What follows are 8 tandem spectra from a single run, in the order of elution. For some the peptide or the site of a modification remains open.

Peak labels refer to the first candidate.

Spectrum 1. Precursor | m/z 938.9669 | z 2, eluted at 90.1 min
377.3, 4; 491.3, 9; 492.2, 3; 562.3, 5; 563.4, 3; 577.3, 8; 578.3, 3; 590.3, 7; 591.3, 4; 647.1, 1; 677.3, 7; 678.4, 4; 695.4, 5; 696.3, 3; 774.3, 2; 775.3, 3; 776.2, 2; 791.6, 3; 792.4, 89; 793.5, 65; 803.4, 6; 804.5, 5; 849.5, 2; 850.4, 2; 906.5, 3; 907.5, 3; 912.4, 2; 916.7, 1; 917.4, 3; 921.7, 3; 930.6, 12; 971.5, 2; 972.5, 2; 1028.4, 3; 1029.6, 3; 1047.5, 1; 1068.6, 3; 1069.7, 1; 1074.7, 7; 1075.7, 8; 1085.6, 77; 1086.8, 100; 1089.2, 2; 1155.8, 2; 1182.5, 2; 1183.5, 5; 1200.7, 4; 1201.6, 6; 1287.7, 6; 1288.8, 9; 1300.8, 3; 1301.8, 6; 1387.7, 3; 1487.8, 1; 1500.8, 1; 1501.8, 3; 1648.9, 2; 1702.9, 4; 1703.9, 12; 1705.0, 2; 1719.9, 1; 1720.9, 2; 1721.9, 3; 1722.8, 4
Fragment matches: 577.3 -> y5, 803.4 -> y7 +PE, 971.5 -> y9 +PA, 1028.4 -> y10 +G, 1085.6 -> y11 +G, 1200.7 -> y12 +N(deam), 1287.7 -> y13 +S, 377.3 -> b1 +(tmt)-F, 491.3 -> b2 +N, 590.3 -> b3 +V, 677.3 -> b4 +S, 792.4 -> b5 +N(deam), 849.5 -> b6 +G, 906.5 -> b7 +G, 1074.7 -> b9 +PA, 1300.8 -> b11 +PE, 1387.7 -> b12 +S, 1702.9 -> b15 +VTD, 1068.6 -> y11-NH3, 1182.5 -> y12-H2O, 1183.5 -> y12-NH3, 775.3 -> b5-NH3, 562.3 -> a3, 492.2 -> b2 M+1, 578.3 -> y5 M+1, 776.2 -> b5-NH3 M+1, 972.5 -> y9 M+1, 1069.7 -> y11-NH3 M+1
Peptide: (tmt)-FNVSN(deam)GGPAPESVTDR [secure, 99%]

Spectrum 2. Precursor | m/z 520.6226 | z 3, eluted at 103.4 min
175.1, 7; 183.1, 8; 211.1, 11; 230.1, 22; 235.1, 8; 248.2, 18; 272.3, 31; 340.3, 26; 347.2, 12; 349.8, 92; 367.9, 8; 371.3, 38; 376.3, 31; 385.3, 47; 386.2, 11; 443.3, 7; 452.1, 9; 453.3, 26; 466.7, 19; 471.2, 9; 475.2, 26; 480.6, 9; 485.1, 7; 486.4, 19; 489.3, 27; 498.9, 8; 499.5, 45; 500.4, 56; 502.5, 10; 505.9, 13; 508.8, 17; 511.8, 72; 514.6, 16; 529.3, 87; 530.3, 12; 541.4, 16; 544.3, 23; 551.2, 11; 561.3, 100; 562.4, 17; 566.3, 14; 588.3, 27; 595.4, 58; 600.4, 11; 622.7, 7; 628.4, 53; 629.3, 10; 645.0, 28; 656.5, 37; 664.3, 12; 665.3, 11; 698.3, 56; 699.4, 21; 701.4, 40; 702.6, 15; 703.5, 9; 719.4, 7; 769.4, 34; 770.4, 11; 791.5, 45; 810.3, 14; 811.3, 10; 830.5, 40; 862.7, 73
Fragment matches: 175.1 -> y1 +R, 272.3 -> y2 +P, 371.3 -> y3 +V, 561.3 -> y4 +W(kyn), 698.3 -> y5 +H, 349.8 -> y5++, 769.4 -> y6 +A, 385.3 -> y6++, 466.7 -> y7++ +Y, 529.3 -> b3 +(tmt)-LAD, 628.4 -> b4 +V, 791.5 -> b5 +Y, 500.4 -> b7++ +AH, 595.4 -> b8++ +W(kyn), 645.0 -> b9++ +V, 544.3 -> y4-NH3, 600.4 -> a4 or y10-H2O++, 530.3 -> b3 M+1, 562.4 -> y4 M+1, 629.3 -> b4 M+1, 699.4 -> y5 M+1, 770.4 -> y6 M+1
Peptide: (tmt)-LADVYAHW(kyn)VPR [probable, 90%]

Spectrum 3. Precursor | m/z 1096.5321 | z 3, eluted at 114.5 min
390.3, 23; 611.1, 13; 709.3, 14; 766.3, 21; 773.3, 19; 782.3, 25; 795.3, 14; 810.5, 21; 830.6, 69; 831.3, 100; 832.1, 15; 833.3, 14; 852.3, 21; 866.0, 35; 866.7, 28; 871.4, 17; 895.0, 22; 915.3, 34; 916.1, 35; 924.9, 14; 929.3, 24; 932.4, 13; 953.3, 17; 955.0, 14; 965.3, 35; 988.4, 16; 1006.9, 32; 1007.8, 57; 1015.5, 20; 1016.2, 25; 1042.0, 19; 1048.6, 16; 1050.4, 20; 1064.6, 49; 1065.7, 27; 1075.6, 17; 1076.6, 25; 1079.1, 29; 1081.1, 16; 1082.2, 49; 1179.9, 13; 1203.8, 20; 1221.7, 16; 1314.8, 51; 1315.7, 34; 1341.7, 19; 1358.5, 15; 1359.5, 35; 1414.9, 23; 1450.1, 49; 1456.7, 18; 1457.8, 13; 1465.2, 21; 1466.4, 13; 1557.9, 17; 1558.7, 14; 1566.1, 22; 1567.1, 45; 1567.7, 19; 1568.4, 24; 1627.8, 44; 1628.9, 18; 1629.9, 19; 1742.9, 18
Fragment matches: 390.3 -> y3 +SQR, 766.3 -> y6 +FND, 1358.5 -> y11, 1627.8 -> y14 +AVV, 1742.9 -> y15 +N(deam), 1314.8 -> y23++, 1414.9 -> y25++ +AE, 1465.2 -> y26++ +T, 1064.6 -> b8, 611.1 -> b9++ +R, 831.3 -> b13++, 866.7 -> b14++ +A, 916.1 -> b15++ +V, 965.3 -> b16++ +V, 1016.2 -> b17++ +T, 1450.1 -> b24++, 1065.7 -> b8 M+1, 1628.9 -> y14 M+1
Peptide: (tmt)-ETAEAYLGRPVEN(deam)AVVTC(cam)PAYFNDSQR [favoured, 80%]

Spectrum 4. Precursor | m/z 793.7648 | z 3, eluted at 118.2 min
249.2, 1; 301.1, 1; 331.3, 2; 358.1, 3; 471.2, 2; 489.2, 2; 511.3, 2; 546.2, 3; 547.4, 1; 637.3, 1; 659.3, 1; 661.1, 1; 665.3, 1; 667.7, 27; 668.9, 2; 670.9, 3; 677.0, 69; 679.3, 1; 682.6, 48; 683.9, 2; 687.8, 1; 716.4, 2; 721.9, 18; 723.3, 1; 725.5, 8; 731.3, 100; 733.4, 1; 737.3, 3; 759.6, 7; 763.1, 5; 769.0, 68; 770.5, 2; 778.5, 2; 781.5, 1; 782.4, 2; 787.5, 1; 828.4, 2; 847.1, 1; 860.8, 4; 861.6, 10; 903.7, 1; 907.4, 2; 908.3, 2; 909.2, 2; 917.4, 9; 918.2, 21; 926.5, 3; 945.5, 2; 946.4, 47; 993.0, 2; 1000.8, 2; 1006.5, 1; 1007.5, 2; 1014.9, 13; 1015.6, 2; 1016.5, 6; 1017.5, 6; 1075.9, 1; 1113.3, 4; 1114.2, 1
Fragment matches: 546.2 -> y5, 1016.5 -> y9, 907.4 -> b6, 682.6 -> b8++ +VK(tmt), 860.8 -> b11++ +PEM, 917.4 -> b12++ +I, 946.4 -> b13++ +G, 1014.9 -> b14++ +H, 677.0 -> b14+++, 769.0 -> b16+++ +YL, 471.2 -> y4-H2O, 721.9 -> b9-H2O++, 731.3 -> b9++ or b15+++, 908.3 -> b6 M+1
Peptide: (tmt)-TFNSVEVK(tmt)PEMIGHYLG [secure, 99%]

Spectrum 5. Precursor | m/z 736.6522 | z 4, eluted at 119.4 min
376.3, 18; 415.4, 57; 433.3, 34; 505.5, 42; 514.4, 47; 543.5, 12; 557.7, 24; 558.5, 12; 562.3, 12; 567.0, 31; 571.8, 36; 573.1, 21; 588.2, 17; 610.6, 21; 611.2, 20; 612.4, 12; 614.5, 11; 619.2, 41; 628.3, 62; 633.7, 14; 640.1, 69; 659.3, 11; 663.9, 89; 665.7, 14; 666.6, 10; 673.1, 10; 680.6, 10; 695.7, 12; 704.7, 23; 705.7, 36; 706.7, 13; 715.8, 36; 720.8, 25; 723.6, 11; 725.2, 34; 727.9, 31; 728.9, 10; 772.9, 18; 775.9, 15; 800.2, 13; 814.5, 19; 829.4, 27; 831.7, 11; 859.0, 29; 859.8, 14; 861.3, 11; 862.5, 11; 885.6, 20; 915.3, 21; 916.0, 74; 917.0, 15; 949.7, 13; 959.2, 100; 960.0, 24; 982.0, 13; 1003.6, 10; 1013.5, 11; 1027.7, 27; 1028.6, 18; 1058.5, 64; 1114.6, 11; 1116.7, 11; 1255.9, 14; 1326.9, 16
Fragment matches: 376.3 -> y1 +K(tmt), 433.3 -> y2 +G, 562.3 -> y3 +E, 619.2 -> y4 +G, 829.4 -> y6 +PL, 1027.7 -> y8 +PT, 514.4 -> y8++, 1114.6 -> y9 +S, 614.5 -> y10++ +I, 723.6 -> b11++, 772.9 -> b12++ +V, 859.0 -> b14++ +TA, 915.3 -> b15++ +I, 959.2 -> b16++ +S, 1058.5 -> b18++ +PT, 814.5 -> b13-H2O++, 415.4 -> y6++ or y2-H2O, 1028.6 -> y8 M+1
Peptide: (tmt)-LADRPN(deam)GNYVDVTAISPTPLGEGK(tmt) [favoured, 65%] or (tmt)-LADRPNGN(deam)YVDVTAISPTPLGEGK(tmt) [outside chance, 15%]
Too few site-determining ions to place the modification firmly.

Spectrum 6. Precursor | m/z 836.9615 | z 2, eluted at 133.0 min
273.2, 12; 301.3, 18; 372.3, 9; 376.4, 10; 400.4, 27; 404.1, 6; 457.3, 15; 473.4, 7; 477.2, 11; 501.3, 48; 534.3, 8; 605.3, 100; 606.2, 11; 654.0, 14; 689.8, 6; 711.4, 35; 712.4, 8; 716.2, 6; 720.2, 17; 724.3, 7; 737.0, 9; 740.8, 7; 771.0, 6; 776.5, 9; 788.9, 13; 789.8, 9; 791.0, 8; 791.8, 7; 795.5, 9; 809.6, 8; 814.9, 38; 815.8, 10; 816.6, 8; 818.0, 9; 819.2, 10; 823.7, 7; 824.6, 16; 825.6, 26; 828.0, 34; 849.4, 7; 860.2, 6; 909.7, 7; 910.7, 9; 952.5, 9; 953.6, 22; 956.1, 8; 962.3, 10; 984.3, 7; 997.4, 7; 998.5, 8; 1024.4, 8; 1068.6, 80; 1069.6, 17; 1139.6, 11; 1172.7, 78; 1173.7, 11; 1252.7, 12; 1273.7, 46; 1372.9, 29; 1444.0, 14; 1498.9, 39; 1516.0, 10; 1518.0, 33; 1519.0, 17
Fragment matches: 534.3 -> y4, 605.3 -> y5 +A, 720.2 -> y6 +D, 849.4 -> y7 +E, 962.3 -> y8 +L, 1172.7 -> y10 +PL, 1273.7 -> y11 +T, 1372.9 -> y12 +V, 301.3 -> b1 +(tmt)-A, 400.4 -> b2 +V, 501.3 -> b3 +T, 711.4 -> b5 +PL, 824.6 -> b6 +L, 953.6 -> b7 +E, 1068.6 -> b8 +D, 1139.6 -> b9 +A, 1252.7 -> b10 +L, 1498.9 -> b12 +MD, 404.1 -> y3-NH3, 273.2 -> a1, 372.3 -> a2, 473.4 -> a3, 828.0 -> p-H2O++, 606.2 -> y5 M+1, 712.4 -> b5 M+1, 1069.6 -> b8 M+1, 1173.7 -> y10 M+1
Peptide: (tmt)-AVTPLLEDALMDR [secure, 99%]

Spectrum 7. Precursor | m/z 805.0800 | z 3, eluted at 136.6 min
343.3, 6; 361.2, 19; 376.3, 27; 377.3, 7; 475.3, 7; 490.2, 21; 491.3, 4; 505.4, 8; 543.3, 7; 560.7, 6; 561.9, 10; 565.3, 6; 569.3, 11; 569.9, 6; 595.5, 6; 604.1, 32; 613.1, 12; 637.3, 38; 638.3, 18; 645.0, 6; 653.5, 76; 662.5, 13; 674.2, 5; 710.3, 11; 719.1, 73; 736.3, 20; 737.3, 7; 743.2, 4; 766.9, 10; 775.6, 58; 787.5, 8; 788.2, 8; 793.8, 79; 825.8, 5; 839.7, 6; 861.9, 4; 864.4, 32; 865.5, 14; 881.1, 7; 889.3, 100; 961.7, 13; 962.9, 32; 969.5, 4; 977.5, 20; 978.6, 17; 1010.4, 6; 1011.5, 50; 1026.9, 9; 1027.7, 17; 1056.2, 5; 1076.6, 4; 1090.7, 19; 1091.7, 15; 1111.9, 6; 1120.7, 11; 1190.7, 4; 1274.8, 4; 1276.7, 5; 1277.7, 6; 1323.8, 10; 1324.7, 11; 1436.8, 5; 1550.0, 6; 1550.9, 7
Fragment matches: 361.2 -> y3 +GER, 490.2 -> y4 +E, 637.3 -> y5 +F, 736.3 -> y6 +V, 864.4 -> y7 +Q, 977.5 -> y8 +I, 1090.7 -> y9 +L, 595.5 -> y10++ +V, 1276.7 -> y11 +S, 766.9 -> y13++ +QQ, 565.3 -> b3 +(tmt)-STF, 569.3 -> b8++, 613.1 -> b9++ +S, 662.5 -> b10++ +V, 1436.8 -> b11 +L, 719.1 -> b11++, 775.6 -> b12++ +I, 839.7 -> b13++ +Q, 889.3 -> b14++ +V, 962.9 -> b15++ +F, 1026.9 -> b16++ +E, 604.1 -> b9-H2O++, 653.5 -> b10-H2O++, 491.3 -> y4 M+1, 638.3 -> y5 M+1, 737.3 -> y6 M+1, 865.5 -> y7 M+1, 1091.7 -> y9 M+1
Peptide: (tmt)-STFSDNQQSVLIQVFEGER [secure, 99%]

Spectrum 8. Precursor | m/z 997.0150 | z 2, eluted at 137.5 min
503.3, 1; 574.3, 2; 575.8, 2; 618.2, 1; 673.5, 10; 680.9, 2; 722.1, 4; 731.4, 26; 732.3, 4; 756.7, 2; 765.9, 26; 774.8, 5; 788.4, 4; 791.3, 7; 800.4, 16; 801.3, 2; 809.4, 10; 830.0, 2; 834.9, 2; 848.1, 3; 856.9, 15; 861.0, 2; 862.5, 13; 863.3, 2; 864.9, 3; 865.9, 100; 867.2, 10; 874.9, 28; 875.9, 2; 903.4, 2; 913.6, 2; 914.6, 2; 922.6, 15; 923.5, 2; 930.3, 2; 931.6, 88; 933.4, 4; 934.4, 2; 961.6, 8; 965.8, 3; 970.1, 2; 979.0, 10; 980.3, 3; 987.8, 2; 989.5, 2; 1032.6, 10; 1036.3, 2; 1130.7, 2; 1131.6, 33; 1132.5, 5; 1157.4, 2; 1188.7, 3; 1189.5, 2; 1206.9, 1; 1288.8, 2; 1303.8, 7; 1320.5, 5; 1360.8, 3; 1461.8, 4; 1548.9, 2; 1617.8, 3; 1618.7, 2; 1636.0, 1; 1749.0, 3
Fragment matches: 862.5 -> y9, 961.6 -> y10 +V, 1320.5 -> y13 +DDE, 574.3 -> b4, 673.5 -> b5 +V, 788.4 -> b6 +D, 903.4 -> b7 +D, 1032.6 -> b8 +E, 1131.6 -> b9 +V, 1188.7 -> b10 +G, 1303.8 -> b11 +D, 1360.8 -> b12 +G, 1461.8 -> b13 +T, 1749.0 -> b16 +SSI, 1617.8 -> b15-H2O, 863.3 -> y9 M+1, 1132.5 -> b9 M+1, 1189.5 -> b10 M+1, 1618.7 -> b15-H2O M+1
Peptide: (tmt)-TATAVDDEVGDGTSSIIL [secure, 99%]

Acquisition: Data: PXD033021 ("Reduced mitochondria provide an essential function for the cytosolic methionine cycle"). Source species: Paratrimastix pyriformis. The sample: material: cells; tmt channels: differential centrifugation subcellular fractions (LOPIT). Digest: trypsin. MS2 spectra: CID, acquired on Orbitrap Fusion. Expect fragment mass errors of up to 0.5 m/z.